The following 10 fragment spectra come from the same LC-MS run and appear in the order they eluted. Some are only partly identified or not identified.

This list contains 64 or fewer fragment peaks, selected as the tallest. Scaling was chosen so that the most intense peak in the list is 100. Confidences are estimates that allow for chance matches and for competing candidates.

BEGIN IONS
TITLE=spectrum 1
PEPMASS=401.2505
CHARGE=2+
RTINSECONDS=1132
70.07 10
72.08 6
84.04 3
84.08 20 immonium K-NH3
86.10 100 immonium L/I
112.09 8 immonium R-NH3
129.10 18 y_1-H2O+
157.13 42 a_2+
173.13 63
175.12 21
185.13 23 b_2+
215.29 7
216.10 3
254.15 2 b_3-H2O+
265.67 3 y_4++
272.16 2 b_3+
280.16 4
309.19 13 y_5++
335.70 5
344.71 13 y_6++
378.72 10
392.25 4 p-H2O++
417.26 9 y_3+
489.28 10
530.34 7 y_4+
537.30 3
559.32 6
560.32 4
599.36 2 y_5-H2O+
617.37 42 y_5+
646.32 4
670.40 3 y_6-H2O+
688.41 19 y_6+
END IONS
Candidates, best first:
* LASLNRK 75%

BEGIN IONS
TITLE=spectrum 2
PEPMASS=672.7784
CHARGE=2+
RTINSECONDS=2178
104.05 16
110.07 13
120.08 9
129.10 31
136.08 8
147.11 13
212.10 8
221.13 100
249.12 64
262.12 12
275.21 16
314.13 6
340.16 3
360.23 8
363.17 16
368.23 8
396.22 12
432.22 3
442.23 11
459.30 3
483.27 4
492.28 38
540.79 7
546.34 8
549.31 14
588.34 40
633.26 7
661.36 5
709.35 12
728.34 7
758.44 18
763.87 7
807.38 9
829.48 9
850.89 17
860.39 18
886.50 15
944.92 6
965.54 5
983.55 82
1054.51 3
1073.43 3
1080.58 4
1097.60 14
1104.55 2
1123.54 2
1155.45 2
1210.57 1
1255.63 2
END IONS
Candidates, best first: not identified

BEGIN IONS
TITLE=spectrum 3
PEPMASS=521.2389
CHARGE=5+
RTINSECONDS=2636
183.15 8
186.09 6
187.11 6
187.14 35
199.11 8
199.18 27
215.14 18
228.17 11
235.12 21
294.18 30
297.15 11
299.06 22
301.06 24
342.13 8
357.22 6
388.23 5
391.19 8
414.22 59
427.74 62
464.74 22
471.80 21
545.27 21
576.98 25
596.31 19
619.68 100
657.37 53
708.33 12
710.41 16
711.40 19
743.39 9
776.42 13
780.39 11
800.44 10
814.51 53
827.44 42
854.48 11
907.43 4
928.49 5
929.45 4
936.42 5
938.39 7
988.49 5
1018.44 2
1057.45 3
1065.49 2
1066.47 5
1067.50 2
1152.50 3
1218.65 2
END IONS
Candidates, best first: no peptide assigned

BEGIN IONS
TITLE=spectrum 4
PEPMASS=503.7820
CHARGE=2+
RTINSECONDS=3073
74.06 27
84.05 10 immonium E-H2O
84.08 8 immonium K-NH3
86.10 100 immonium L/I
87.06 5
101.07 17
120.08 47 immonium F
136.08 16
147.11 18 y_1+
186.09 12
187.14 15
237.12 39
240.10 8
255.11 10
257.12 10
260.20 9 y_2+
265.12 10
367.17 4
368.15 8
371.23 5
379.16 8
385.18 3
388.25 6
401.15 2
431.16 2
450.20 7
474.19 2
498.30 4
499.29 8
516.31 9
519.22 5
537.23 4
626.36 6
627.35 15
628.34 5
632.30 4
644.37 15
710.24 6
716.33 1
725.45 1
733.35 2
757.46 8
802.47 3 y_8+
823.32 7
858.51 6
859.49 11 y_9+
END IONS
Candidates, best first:
* FGGGSVELLK 25%
* YTPKEQLK 15%
Apparently also in the isolation window: TYNASITLQQQLK, charge 3, m/z 503.28; its peaks: b_2+ 265.12, b_3+ 379.16, y_3+ 388.25, b_4+ 450.20, y_4+ 516.31, b_5+ 537.23, y_5+ 644.37, y_6+ 757.46, y_7+ 858.51

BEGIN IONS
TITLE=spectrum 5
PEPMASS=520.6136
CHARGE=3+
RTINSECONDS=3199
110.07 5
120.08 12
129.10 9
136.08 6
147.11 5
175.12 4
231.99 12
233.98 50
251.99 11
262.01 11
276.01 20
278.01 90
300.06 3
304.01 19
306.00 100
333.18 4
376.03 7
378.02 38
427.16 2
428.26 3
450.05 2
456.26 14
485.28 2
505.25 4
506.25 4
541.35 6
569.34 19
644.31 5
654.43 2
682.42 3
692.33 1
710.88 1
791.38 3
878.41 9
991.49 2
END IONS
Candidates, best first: no reliable match

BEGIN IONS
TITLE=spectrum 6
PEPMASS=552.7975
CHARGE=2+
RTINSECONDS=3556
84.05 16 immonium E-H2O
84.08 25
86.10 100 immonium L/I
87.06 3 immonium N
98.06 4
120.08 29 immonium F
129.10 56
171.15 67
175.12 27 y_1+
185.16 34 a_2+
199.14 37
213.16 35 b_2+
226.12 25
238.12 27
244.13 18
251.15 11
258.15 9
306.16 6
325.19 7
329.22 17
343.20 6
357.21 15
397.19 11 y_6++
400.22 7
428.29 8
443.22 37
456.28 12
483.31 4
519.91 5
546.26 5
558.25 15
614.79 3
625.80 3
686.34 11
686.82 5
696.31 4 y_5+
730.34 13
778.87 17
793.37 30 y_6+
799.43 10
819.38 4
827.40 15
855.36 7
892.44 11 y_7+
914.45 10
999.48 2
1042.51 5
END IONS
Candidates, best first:
* VIVPNMEFR 60%
Apparently also in the isolation window: VVVSGLPPSGSWQDLKDHMR, charge 4, m/z 552.79; its peaks: b_2+ 199.14, y_2+ 306.16, y_3+ 443.22, y_4+ 558.25, y_5+ 686.34, y_6+ 799.43, y_7+ 914.45, y_8+ 1042.51

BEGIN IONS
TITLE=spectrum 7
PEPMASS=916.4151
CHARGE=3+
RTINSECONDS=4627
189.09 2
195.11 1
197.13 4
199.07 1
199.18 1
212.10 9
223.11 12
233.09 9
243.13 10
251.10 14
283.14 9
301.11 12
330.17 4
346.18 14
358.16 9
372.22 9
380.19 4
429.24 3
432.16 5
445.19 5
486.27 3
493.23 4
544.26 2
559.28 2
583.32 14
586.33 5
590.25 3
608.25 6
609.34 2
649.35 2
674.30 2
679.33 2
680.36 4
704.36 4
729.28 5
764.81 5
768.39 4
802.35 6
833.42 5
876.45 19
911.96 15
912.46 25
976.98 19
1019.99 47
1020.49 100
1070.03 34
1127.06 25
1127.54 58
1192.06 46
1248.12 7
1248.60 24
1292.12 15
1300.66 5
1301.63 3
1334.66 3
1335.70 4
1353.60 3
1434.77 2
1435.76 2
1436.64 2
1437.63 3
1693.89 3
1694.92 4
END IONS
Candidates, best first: no peptide assigned

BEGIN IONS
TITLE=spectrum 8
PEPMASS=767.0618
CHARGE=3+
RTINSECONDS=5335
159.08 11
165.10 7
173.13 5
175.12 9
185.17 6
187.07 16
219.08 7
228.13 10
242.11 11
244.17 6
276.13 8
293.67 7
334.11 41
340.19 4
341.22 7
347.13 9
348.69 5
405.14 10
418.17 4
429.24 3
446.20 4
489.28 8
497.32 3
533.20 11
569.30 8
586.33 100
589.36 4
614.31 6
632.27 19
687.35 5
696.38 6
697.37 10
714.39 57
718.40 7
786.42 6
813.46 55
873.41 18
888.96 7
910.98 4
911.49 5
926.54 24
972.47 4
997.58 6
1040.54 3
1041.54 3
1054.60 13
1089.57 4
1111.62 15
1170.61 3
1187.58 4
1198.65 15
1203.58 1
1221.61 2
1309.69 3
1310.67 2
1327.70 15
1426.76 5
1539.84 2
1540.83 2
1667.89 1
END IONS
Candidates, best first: no peptide assigned

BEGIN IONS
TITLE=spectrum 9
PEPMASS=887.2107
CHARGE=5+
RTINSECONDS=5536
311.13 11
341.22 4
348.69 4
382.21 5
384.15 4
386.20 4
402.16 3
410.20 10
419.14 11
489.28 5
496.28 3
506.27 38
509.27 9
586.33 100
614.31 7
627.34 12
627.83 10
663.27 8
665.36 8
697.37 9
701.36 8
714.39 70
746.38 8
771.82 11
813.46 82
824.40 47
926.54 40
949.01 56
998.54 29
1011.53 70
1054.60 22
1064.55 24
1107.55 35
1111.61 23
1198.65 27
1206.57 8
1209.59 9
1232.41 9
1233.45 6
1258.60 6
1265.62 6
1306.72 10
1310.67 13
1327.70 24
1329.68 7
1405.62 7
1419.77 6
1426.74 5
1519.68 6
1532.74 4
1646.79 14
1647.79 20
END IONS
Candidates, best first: not identified

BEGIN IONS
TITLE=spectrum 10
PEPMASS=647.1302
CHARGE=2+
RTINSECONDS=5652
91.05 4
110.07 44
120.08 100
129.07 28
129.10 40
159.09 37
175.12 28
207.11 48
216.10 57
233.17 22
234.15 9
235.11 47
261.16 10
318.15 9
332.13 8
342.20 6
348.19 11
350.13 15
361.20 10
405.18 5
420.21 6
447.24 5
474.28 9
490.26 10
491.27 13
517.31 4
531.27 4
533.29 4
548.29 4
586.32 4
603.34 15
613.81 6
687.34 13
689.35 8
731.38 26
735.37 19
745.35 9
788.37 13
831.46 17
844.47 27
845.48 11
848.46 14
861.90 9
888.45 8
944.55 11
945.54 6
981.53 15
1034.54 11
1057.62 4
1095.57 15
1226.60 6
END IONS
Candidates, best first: no reliable match
Part of the spectrum fits: TNFSDFMNHLQELWR, charge 3, m/z 646.64; its peaks: y_1+ 175.12, b_2+ 216.10, y_2+ 361.20, y_3+ 474.28, y_5+ 731.38, y_6+ 844.47, y_7+ 981.53, y_8+ 1095.57, y_9+ 1226.60

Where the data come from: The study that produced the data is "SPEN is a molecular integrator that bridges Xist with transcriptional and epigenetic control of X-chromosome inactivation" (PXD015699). Origin (species): Mus musculus. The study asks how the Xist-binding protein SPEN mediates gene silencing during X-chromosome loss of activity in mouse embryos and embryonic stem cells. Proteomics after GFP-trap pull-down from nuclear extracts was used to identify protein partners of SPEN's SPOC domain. Recorded for this sample: material: nuclear extract; extract: GFP-trap immunoprecipitate. Protein cleavage by trypsin. Spectra were recorded on Q Exactive HF-X using HCD fragmentation.